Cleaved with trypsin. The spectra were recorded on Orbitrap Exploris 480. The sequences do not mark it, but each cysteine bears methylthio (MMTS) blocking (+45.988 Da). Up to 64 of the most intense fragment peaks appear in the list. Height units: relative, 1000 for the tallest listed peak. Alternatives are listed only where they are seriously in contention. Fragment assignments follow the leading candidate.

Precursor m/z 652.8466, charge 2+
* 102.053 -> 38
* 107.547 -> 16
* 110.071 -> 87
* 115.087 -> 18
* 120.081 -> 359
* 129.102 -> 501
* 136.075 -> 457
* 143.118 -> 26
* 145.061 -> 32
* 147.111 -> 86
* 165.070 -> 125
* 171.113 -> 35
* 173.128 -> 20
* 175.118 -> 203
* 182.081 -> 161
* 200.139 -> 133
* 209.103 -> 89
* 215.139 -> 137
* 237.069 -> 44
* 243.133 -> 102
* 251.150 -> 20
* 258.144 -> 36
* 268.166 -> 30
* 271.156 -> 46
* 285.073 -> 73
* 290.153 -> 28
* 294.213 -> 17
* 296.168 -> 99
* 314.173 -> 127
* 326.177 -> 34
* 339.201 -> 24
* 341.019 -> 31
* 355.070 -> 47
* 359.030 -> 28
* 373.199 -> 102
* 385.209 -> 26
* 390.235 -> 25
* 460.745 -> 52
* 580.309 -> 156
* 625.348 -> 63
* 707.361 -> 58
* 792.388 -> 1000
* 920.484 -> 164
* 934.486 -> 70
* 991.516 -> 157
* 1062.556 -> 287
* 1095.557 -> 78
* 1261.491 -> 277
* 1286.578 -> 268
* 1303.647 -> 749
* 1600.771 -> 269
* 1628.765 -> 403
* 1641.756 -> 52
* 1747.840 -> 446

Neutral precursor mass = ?
1303.679 Da, which is the difference m/z − 1.00728 multiplied by 2.

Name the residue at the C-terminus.
R = arginine.

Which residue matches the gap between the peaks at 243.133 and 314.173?
The gap amounts to 71.040; the matching residue is alanine (A) at residue mass 71.037.

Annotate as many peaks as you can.
* 175.118 = y1
* 580.309 = y4
* 792.388 = y6
* 920.484 = y7
* 460.745 = y7++
* 991.516 = y8
* 1062.556 = y9
* 243.133 = b2
* 314.173 = b3
* 385.209 = b4
* 215.139 = a2
* 136.075 = immonium Y

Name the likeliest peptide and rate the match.
- ELAAKPDIYER (prob. 99%)